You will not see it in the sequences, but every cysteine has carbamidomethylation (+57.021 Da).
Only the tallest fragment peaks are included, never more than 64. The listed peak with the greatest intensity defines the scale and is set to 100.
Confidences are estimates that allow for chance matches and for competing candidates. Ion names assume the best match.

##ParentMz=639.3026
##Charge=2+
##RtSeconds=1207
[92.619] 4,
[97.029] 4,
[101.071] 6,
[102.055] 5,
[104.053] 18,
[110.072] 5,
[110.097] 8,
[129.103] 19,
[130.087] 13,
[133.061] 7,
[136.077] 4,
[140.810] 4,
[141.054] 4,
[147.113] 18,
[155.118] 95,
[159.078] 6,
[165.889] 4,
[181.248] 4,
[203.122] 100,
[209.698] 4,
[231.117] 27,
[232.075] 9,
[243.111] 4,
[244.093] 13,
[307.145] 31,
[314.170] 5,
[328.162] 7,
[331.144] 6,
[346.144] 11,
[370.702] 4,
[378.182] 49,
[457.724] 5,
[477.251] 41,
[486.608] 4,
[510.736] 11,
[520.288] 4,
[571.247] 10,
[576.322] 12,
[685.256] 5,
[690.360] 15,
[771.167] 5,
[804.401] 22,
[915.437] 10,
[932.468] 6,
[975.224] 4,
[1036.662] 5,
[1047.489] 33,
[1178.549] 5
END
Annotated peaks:
m/z 147.113: y1
m/z 307.145: y2
m/z 378.182: y3
m/z 477.251: y4
m/z 576.322: y5
m/z 690.360: y6
m/z 804.401: y7
m/z 932.468: y8
m/z 1047.489: y9
m/z 1178.549: y10
m/z 231.117: b2
m/z 346.144: b3
m/z 129.103: y1-H2O
m/z 130.087: y1-NH3
m/z 915.437: y8-NH3
m/z 685.256: b6-NH3
m/z 203.122: a2
m/z 232.075: internal AC
m/z 243.111: internal QN
m/z 244.093: internal DQ
m/z 328.162: internal NNV
m/z 331.144: internal VAC
m/z 101.071: imm Q
m/z 104.053: imm M
Candidate sequences:
  VMDQNNVVACK (prob. 99%)
Mods: only the fixed ones
Chemical formula: C51H88N16O18S2
Theoretical neutral mass: 1276.5904 Da
Precursor mass error: +0.2 ppm
Matched intensity: 69%
Cleavages seen: 10 of 10
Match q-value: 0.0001
Precursor neutral mass: 1276.591 Da
Order taken from the database: none

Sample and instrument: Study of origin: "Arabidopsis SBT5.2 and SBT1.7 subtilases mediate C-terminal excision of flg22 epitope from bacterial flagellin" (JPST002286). Apoplastic fluid or o-chlorophenol-extracted culture medium proteins (or gel pieces) reduced with TCEP, alkylated, Lys-C/trypsin digested, C18 desalted; flagellin digests extracted without trypsin. Nano-LC C18, Q Exactive DDA, HCD top10. Experimental condition: organism: Arabidopsis thaliana; strain: Columbia; material: submerged culture medium; genotype: wild type; medium: B5 liquid medium with 1% sucrose; extract: Lys-C/trypsin digest. Proteins were cut into peptides with trypsin. MS/MS on Q Exactive, fragmentation by HCD.